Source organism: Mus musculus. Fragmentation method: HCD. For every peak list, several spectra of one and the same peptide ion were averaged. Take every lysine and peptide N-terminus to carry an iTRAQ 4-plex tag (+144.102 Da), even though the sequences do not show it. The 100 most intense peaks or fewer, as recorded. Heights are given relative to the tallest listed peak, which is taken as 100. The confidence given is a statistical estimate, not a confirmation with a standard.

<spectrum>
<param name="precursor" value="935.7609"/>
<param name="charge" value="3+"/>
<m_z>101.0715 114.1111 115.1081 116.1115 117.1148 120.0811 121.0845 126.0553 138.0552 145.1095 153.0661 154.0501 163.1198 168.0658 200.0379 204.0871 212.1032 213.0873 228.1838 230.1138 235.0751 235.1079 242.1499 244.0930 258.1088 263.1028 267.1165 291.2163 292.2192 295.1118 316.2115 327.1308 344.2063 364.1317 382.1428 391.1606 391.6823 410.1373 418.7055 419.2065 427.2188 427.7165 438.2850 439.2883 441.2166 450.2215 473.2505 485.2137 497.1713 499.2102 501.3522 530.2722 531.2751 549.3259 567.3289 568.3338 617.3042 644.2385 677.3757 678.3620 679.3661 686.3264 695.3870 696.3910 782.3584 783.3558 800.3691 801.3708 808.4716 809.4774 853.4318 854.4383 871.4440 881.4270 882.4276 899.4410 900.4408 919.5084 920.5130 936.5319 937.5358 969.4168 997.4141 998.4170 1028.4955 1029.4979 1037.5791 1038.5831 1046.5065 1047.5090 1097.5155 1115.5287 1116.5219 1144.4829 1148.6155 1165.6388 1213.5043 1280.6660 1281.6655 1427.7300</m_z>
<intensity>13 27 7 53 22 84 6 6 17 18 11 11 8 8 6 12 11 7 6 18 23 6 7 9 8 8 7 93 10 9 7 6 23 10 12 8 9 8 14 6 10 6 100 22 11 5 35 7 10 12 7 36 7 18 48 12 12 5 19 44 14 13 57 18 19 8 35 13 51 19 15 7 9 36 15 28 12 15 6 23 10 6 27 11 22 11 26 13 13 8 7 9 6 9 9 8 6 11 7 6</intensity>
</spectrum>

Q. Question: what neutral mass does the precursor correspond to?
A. It is 2804.261 Da, since (m/z − 1.00728) × 3 gives that value.

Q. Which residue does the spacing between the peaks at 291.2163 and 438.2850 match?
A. Gap 147.0687: phenylalanine (F), residue mass 147.0684.

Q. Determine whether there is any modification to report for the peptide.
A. Yes. Modification(s): phosphorylation on S7 and oxidation on M12.

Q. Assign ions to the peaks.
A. imm Q 101.0715, tag reporter 114.1111, tag reporter 115.1081, tag reporter 116.1115, tag reporter 117.1148, imm F 120.0811, imm F iso1 121.0845, whole tag 145.1095, int QT-H2O 212.1032, int QT 230.1138, int SM[+15.9949] 235.0751, int FS 235.1079, int QI 242.1499, int DQ 244.0930, int QE 258.1088, int FD 263.1028, int M[+15.9949]F-CO 267.1165, y1 291.2163, y1 iso1 292.2192, int M[+15.9949]F 295.1118, a3 316.2115, b3 344.2063, int FSM[+15.9949]-H2O 364.1317, int FSM[+15.9949] 382.1428, int FDQ 391.1606, int M[+15.9949]FD 410.1373, y2 438.2850, y2 iso1 439.2883, b4 473.2505, int SM[+15.9949]FD 497.1713, b5 530.2722, b5 iso1 531.2751, y3-H2O 549.3259, y3 567.3289, y3 iso1 568.3338, b6 617.3042, y4-H2O 677.3757, y4-NH3 678.3620, y4-NH3 iso1 679.3661, b7-H3PO4 686.3264, y4 695.3870, y4 iso1 696.3910, b8-H3PO4 800.3691, b8-H3PO4 iso1 801.3708, y5 808.4716, y5 iso1 809.4774, b9-H3PO4 899.4410, b9-H3PO4 iso1 900.4408, y6-NH3 919.5084, y6-NH3 iso1 920.5130, a9 969.4168, b9 997.4141, b9 iso1 998.4170, y7 1037.5791, y7 iso1 1038.5831, b10-H3PO4 1046.5065, b10-H3PO4 iso1 1047.5090, b10 1144.4829, y8-NH3 1148.6155, y8 1165.6388, b11-H2O 1213.5043, y9 1280.6660, y9 iso1 1281.6655, y10 1427.7300

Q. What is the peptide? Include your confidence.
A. AGAEGSS[+79.9663]NVFSM[+15.9949]FDQTQIQEFK
ID confidence: probable, 95%

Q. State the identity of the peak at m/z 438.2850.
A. The identity of the m/z 438.2850 peak is y2: the last 2 residues (FK), charge 1+.

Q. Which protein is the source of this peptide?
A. Myosin regulatory light chain 11 (Myl11, P97457), residues 10 to 31.

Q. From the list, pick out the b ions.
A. b3, b4, b5, b6, b9 and b10.

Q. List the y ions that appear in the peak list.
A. y1, y2, y3, y4, y5, y7, y8, y9 and y10.